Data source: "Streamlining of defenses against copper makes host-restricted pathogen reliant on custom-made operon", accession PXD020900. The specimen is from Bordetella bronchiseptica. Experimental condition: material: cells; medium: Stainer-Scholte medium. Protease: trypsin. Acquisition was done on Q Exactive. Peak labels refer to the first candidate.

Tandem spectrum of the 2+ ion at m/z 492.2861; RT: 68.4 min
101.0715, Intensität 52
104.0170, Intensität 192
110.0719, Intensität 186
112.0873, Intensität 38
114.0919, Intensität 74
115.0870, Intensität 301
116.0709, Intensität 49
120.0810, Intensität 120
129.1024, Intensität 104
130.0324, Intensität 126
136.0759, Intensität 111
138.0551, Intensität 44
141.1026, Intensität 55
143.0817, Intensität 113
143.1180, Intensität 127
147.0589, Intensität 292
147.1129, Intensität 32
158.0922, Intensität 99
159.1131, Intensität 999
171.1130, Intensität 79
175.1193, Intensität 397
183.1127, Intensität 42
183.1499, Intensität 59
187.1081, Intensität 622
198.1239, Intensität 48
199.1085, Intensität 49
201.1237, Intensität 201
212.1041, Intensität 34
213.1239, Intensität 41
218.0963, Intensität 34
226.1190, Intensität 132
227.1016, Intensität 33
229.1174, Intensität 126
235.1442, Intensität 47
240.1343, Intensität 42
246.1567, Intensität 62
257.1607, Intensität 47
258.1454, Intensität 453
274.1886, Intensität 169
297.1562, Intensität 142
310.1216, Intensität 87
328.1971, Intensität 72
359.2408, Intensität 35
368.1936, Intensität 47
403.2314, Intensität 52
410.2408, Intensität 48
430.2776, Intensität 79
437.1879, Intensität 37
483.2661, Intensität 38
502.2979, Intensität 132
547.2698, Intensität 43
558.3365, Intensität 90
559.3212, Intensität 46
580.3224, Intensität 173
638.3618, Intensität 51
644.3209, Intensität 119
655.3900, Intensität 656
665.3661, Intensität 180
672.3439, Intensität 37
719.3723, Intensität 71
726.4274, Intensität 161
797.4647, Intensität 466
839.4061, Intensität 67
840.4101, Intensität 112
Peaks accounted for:
mz,ion
101.0715,immonium Q
112.0873,immonium R-NH3
115.0870,int(AA-CO)
143.0817,int(AA)
143.1180,int(VA-CO)
158.0922,y1-NH3
159.1131,a2
171.1130,int(VA)
175.1193,y1
187.1081,b2
198.1239,int(PQ-CO)
226.1190,int(PQ)
240.1343,b3-H2O
246.1567,y2
258.1454,b3
297.1562,int(APQ)
328.1971,y6++
359.2408,y3
368.1936,int(AAPQ)
410.2408,int(PQAI)
430.2776,y4
558.3365,y5
638.3618,y6-NH3
655.3900,y6
726.4274,y7
797.4647,y8
Best candidate: SVAAPQAIAR - 99%
Formula: C42H74N14O13 | Precursor mass error: +1.7 ppm | Bonds covered: 8 of 9 | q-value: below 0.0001 | From protein: Acetolactate synthase catalytic subunit (L490_0082, A0ABR4RL53) | Location: 199-208 | Species: Bordetella bronchiseptica | Observed mass: 982.558 Da